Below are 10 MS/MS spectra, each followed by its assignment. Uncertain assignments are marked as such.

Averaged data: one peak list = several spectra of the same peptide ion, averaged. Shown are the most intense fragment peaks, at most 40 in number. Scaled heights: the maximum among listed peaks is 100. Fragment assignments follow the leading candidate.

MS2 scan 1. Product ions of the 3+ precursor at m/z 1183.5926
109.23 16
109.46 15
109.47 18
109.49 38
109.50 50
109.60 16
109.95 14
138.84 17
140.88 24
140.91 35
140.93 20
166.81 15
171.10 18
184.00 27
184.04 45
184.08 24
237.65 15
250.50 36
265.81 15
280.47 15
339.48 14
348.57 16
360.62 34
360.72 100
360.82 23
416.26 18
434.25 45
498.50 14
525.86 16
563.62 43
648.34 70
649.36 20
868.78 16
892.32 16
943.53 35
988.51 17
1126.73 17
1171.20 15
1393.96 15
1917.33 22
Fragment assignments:
mz,ion
416.26,y3+
434.25,b1+
648.34,b3+
943.53,b6+
Match: [iTRAQ8plex]-EVDPVVYNMLHEDPGNISYSAVGGLGDQIR, 60%; or another sequence or form, 40%

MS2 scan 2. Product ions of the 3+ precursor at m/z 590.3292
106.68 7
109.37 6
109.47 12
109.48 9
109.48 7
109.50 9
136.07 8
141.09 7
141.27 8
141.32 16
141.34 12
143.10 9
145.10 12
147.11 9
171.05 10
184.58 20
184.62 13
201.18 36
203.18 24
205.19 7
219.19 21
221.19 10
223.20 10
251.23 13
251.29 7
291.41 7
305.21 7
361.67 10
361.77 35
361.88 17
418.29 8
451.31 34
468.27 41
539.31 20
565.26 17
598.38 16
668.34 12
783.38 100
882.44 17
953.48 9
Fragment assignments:
mz,ion
136.07,Imm-Y
305.21,cleaved tag
451.31,y1+
468.27,b1+
539.31,b2+
598.38,y2+
668.34,b3+
783.38,b4+
882.44,b5+
953.48,b6+
Match: [iTRAQ8plex]-YAEDVAAFFK[iTRAQ8plex], 99%
Protein match: L-ascorbate peroxidase T, chloroplastic (APXT, Q42593); Location: 318-327

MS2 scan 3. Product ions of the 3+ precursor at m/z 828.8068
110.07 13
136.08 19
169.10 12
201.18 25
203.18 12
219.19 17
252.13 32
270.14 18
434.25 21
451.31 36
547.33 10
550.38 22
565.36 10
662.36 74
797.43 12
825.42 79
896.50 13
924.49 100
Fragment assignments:
mz,ion
136.08,Imm-Y
169.10,int. PA
252.13,int. PAT-H2O
270.14,int. PAT
434.25,b1+
451.31,y1+
547.33,b2+
550.38,y2+
662.36,b3+
797.43,a4+
825.42,b4+
896.50,a5+
924.49,b5+
Match: [iTRAQ8plex]-Q[Deamidated]LDYVPATISALEEVVK[iTRAQ8plex], 90%

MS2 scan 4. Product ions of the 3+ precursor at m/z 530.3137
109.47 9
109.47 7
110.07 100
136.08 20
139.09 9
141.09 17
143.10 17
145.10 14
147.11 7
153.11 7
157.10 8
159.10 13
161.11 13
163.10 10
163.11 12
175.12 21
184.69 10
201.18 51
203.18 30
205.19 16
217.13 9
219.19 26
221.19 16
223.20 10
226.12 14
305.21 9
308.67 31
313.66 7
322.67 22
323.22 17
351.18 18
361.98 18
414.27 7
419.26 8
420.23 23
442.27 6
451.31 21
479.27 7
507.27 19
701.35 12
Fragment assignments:
mz,ion
110.07,Imm-H
305.21,cleaved tag
313.66,b3-H2O++
322.67,b3++
351.18,b4++
420.23,b1+
451.31,y1+
479.27,a2+
507.27,b2+
701.35,b4+
Match: [iTRAQ8plex]-DSHGIPQVK[iTRAQ8plex], 99%

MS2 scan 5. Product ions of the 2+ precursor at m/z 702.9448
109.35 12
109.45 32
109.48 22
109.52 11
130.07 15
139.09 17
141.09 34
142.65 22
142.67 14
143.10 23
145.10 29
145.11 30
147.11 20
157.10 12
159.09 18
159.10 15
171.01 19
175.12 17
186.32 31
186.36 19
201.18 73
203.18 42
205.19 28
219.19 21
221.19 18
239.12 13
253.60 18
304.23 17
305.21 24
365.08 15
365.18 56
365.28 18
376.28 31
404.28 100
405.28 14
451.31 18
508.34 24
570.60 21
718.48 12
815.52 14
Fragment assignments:
mz,ion
159.09,Imm-W
305.21,cleaved tag
376.28,a1+
404.28,b1+
405.28,b1+ M+1
451.31,y1+
508.34,y2+
815.52,y5+
Match: [iTRAQ8plex]-VWPPIGK[iTRAQ8plex], 99%

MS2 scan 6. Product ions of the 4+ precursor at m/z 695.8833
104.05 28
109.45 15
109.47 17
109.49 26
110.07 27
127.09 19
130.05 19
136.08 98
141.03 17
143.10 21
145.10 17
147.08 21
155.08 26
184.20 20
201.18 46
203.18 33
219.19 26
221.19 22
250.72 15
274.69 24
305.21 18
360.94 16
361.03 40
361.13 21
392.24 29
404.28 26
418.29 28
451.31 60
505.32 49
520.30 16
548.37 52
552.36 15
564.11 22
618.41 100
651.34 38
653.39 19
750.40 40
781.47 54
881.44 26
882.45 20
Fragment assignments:
mz,ion
104.05,Imm-M
127.09,int. PG-CO
136.08,Imm-Y
155.08,int. PG
274.69,y2++
305.21,cleaved tag
392.24,b1+
451.31,y1+
505.32,b2+
548.37,y2+
618.41,b3+
781.47,b4+
Match: [iTRAQ8plex]-SILYIPGMGPLNNEDVTNPK[iTRAQ8plex], 90%
Protein match: Heat shock protein 90-5, chloroplastic (HSP90-5, Q9SIF2); Location: 378-397

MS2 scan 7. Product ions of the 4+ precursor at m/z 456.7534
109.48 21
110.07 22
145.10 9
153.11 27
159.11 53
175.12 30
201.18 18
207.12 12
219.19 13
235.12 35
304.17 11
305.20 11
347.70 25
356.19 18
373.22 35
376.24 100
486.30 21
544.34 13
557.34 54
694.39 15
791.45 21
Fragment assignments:
mz,ion
110.07,Imm-H
175.12,y1+
207.12,int. PH-CO
235.12,int. PH
347.70,y6++
356.19,y3-NH3+
373.22,y3+
376.24,b1+
486.30,y4+
544.34,b3-H2O+
557.34,y5+
694.39,y6+
791.45,y7+
Match: [iTRAQ8plex]-AVSVEENPHAIPTR, 99%
Protein match: Thiocyanate methyltransferase 1 (HOL1, Q0WP12); Location: 201-214

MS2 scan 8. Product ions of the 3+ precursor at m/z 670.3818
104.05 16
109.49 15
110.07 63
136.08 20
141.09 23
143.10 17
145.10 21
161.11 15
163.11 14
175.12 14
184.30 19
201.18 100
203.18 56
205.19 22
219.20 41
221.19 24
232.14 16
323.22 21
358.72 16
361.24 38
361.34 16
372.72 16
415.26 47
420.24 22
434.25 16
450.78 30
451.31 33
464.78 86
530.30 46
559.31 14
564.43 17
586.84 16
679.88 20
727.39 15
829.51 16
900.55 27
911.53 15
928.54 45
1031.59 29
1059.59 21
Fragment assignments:
mz,ion
104.05,Imm-M
372.72,b4++
420.24,b1+
451.31,y1+
464.78,b6++
530.30,b7++
559.31,b2-NH3+
586.84,b8++
679.88,b10++
727.39,b4-NH3+
900.55,a6+
911.53,b6-NH3+
928.54,b6+
1031.59,a7+
1059.59,b7+
Match: [iTRAQ8plex]-DRPAIAMIADAEK[iTRAQ8plex], 99%
Protein match: Bifunctional L-3-cyanoalanine synthase/cysteine synthase C1, mitochondrial (CYSC1, Q9S757); Location: 91-103

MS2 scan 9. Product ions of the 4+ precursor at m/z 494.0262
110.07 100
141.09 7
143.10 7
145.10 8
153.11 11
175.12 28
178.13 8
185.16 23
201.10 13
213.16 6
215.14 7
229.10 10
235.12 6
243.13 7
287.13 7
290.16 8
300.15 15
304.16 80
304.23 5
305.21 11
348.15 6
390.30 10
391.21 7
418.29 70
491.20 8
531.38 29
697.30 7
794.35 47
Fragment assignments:
mz,ion
110.07,Imm-H
175.12,y1+
185.16,int. LV-CO
201.10,int. PM-CO
213.16,int. LV
215.14,int. IE-CO
229.10,int. PM
235.12,int. HP
243.13,int. IE
287.13,y2-NH3+
300.15,int. IEG
304.16,y2+
305.21,cleaved tag
390.30,a1+
418.29,b1+
491.20,int. PMFD
531.38,b2+
697.30,y5+
794.35,y6+
Match: [iTRAQ8plex]-ILVIEGLHPMFDER, 90%
Protein match: Phosphoribulokinase, chloroplastic (At1g32060, P25697); Location: 166-179

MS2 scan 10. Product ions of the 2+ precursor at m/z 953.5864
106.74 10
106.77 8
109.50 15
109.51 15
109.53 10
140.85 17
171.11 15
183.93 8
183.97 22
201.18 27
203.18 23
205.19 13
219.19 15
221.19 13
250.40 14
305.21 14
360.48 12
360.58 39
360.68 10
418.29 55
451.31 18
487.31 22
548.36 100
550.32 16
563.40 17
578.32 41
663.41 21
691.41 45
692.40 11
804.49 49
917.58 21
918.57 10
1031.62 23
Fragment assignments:
mz,ion
305.21,cleaved tag
418.29,b1+
451.31,y1+
548.36,y2+
550.32,a2+
578.32,b2+
663.41,y3+
691.41,b3+
692.40,b3+ M+1
804.49,b4+
917.58,b5+
918.57,b5+ M+1
1031.62,b6+
Match: [iTRAQ8plex]-LC[Carbamidomethyl]LLLNVIDPK[iTRAQ8plex], 99%

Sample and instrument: The sample comes from Arabidopsis thaliana. The fragments were produced by HCD.